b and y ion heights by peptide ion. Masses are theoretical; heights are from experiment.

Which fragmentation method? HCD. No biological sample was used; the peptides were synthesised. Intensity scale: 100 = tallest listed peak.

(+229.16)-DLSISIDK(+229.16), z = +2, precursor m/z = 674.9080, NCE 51
345.197 = 100 "b1" | 376.276 = 26 "y1" | 458.281 = 31 "b2" | 491.303 = 6 "y2" | 545.313 = 48 "b3" |
604.387 = 2 "y3" | 658.397 = 7 "b4" | 691.419 = 3 "y4" | 745.429 = 5 "b5"

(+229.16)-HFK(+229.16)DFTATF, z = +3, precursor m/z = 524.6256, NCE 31
166.086 = 41 "y1" | 267.134 = 27 "y2" | 367.229 = 7 "b1" | 436.281 = 8 "b3++" | 493.795 = 69 "b4++" |
514.298 = 2 "b2" | 567.329 = 39 "b5++" | 617.853 = 94 "b6++" | 653.371 = 100 "b7++" | 703.895 = 27 "b8++" |
1205.640 = 1 "y8"

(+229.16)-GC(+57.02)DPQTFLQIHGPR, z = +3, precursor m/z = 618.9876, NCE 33
175.119 = 3 "y1" | 233.630 = 10 "y4++" | 272.172 = 6 "y2" | 290.172 = 4 "y5++" | 329.193 = 31 "y3" |
354.201 = 2 "y6++" | 410.743 = 8 "y7++" | 447.222 = 5 "b2" | 466.252 = 32 "y4" | 484.277 = 6 "y8++" |
534.801 = 4 "y9++" | 562.249 = 100 "b3" | 579.336 = 22 "y5" | 647.357 = 6 "y11++" | 659.302 = 7 "b4" |
707.395 = 32 "y6" | 787.361 = 14 "b5" | 820.479 = 24 "y7" | 888.408 = 8 "b6" | 967.547 = 16 "y8" |
1035.477 = 5 "b7" | 1068.595 = 13 "y9" | 1148.561 = 2 "b8" | 1196.653 = 1 "y10" | 1276.619 = 2 "b9" |
1389.703 = 1 "b10"

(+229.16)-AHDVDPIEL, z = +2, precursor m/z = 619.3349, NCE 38
132.102 = 3 "y1" | 261.145 = 1 "y2" | 301.207 = 4 "b1" | 326.684 = 5 "b4++" | 384.198 = 100 "b5++" |
432.724 = 21 "b6++" | 438.266 = 5 "b2" | 471.281 = 2 "y4" | 553.293 = 23 "b3" | 652.362 = 10 "b4" |
767.389 = 69 "b5" | 864.441 = 5 "b6" | 977.525 = 2 "b7"

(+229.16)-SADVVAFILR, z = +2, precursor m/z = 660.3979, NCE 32
175.119 = 100 "y1" | 288.203 = 10 "y2" | 317.202 = 26 "b1" | 388.239 = 10 "b2" | 503.266 = 100 "b3" |
602.335 = 27 "b4" | 619.393 = 9 "y5" | 701.403 = 39 "b5" | 718.461 = 10 "y6" | 772.440 = 76 "b6" |
817.529 = 50 "y7" | 919.509 = 53 "b7" | 932.556 = 11 "y8" | 1003.594 = 13 "y9" | 1032.593 = 18 "b8" |
1145.677 = 14 "b9"

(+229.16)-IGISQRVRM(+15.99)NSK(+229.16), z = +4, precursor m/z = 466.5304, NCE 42
343.254 = 17 "b1" | 376.276 = 40 "y1" | 380.579 = 8 "b8+++" | 400.276 = 100 "b2" | 442.779 = 13 "b6++" |
463.308 = 23 "y2" | 492.314 = 5 "b7++" | 513.360 = 34 "b3" | 577.351 = 14 "y3" | 600.392 = 10 "b4" |
643.882 = 6 "b9++" | 728.450 = 4 "b5" | 744.419 = 9 "b11++"

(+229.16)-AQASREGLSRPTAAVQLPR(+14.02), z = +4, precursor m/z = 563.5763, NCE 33
189.135 = 22 "y1" | 286.187 = 25 "y2" | 301.207 = 13 "b1" | 313.703 = 8 "y5++" | 372.222 = 44 "b5++" |
399.271 = 25 "y3" | 429.244 = 100 "b10+++" | 436.743 = 14 "b6++" | 461.595 = 10 "b11+++" | 465.254 = 5 "b7++" |
483.790 = 13 "y9++" | 495.277 = 7 "b12+++" | 500.303 = 56 "b3" | 518.956 = 10 "b13+++" | 521.796 = 14 "b8++" |
527.330 = 55 "y4" | 542.636 = 22 "b14+++" | 555.657 = 6 "y15+++" | 561.841 = 4 "y10++" | 565.312 = 20 "b9++" |
575.658 = 24 "b15+++" | 584.667 = 5 "y16+++" | 587.335 = 12 "b4" | 605.357 = 11 "y11++" | 608.346 = 4 "y17+++" |
618.345 = 84 "b16+++" | 626.398 = 24 "y5" | 643.362 = 27 "b10++" | 651.033 = 8 "y18+++" | 656.039 = 75 "b17+++" |
661.899 = 12 "y12++" | 688.390 = 9 "b18+++" | 690.410 = 93 "y13++" | 697.436 = 22 "y6" | 754.931 = 92 "y14++" |
768.473 = 13 "y7" | 862.984 = 5 "b15++" | 927.013 = 10 "b16++" | 966.573 = 23 "y9" | 983.555 = 7 "b17++"

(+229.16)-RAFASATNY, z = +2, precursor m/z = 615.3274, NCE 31
182.081 = 18 "y1" | 296.124 = 22 "y2" | 338.211 = 3 "b4++" | 381.727 = 7 "b5++" | 386.271 = 7 "b1" |
397.172 = 5 "y3" | 417.245 = 22 "b6++" | 467.769 = 50 "b7++" | 524.790 = 100 "b8++" | 604.377 = 5 "b3" |
675.414 = 7 "b4" | 762.446 = 10 "b5" | 833.483 = 29 "b6" | 934.531 = 41 "b7" | 1048.574 = 23 "b8"

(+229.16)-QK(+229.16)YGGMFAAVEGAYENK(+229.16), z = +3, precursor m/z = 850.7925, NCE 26
376.276 = 11 "y1" | 490.319 = 11 "y2" | 619.361 = 22 "y3" | 635.855 = 11 "b7++" | 671.373 = 33 "b8++" |
706.892 = 67 "b9++" | 756.426 = 67 "b10++" | 782.425 = 22 "y4" | 820.947 = 100 "b11++" | 849.458 = 44 "b12++" |
853.462 = 11 "y5" | 884.976 = 56 "b13++" | 910.483 = 56 "y6" | 966.508 = 22 "b14++" | 1031.029 = 22 "b15++" |
1039.526 = 33 "y7"

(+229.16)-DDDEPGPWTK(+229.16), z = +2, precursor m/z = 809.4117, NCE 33
345.197 = 14 "b1" | 376.276 = 30 "y1" | 457.768 = 3 "y6++" | 460.224 = 30 "b2" | 477.323 = 25 "y2" |
575.251 = 100 "b3" | 663.403 = 5 "y3" | 704.294 = 69 "b4" | 760.456 = 24 "y4" | 801.346 = 8 "b5" |
817.477 = 17 "y5" | 858.368 = 17 "b6" | 914.530 = 87 "y6" | 955.421 = 2 "b7" | 1043.572 = 26 "y7" |
1141.500 = 9 "b8" | 1158.599 = 14 "y8" | 1242.548 = 6 "b9" | 1273.626 = 7 "y9"

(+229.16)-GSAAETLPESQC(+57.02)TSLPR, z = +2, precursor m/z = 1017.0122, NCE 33
175.119 = 8 "y1" | 272.172 = 33 "y2" | 287.192 = 18 "b1" | 374.224 = 27 "b2" | 385.256 = 9 "y3" |
445.261 = 40 "b3" | 472.288 = 9 "y4" | 516.298 = 39 "b4" | 573.336 = 6 "y5" | 587.780 = 2 "y10++" |
644.322 = 2 "y11++" | 645.341 = 62 "b5" | 733.366 = 8 "y6" | 746.388 = 69 "b6" | 859.472 = 100 "b7" |
861.425 = 5 "y7" | 948.457 = 28 "y8" | 956.525 = 2 "b8" | 1077.499 = 3 "y9" | 1085.568 = 14 "b9" |
1172.600 = 3 "b10" | 1174.552 = 81 "y10" | 1287.636 = 13 "y11" | 1300.658 = 3 "b11" | 1388.684 = 16 "y12" |
1460.689 = 1 "b12" | 1517.726 = 8 "y13" | 1588.764 = 5 "y14" | 1648.769 = 1 "b14" | 1659.801 = 2 "y15" |
1746.833 = 1 "y16" | 1761.853 = 2 "b15"

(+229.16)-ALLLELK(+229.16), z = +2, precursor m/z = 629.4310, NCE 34
301.207 = 80 "b1" | 376.276 = 65 "y1" | 414.291 = 88 "b2" | 489.360 = 62 "y2" | 527.375 = 100 "b3" |
618.402 = 62 "y3" | 640.460 = 58 "b4" | 731.486 = 73 "y4" | 769.502 = 70 "b5" | 844.570 = 66 "y5" |
882.586 = 29 "b6" | 957.655 = 47 "y6"

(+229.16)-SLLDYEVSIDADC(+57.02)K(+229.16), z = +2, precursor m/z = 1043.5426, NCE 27
317.202 = 15 "b1" | 376.276 = 18 "y1" | 430.286 = 23 "b2" | 536.306 = 91 "y2" | 543.370 = 29 "b3" |
651.333 = 11 "y3" | 658.397 = 100 "b4" | 722.370 = 61 "y4" | 821.461 = 18 "b5" | 837.397 = 29 "y5" |
950.481 = 48 "y6" | 1037.513 = 45 "y7" | 1049.572 = 38 "b7" | 1136.604 = 32 "b8" | 1249.688 = 5 "b9" |
1265.625 = 12 "y9" | 1364.715 = 21 "b10" | 1428.688 = 30 "y10" | 1543.715 = 11 "y11" | 1550.779 = 18 "b12" |
1656.799 = 5 "y12"

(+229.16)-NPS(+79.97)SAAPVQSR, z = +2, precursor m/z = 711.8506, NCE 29
175.119 = 8 "y1" | 262.151 = 4 "y2" | 344.213 = 100 "b1" | 390.210 = 4 "y3" | 540.248 = 4 "y10++" |
586.331 = 26 "y5" | 608.264 = 3 "b3" | 657.368 = 13 "y6" | 728.405 = 6 "y7" | 766.333 = 5 "b5" |
815.437 = 24 "y8" | 837.371 = 18 "b6" | 1033.492 = 3 "b8" | 1079.488 = 15 "y10"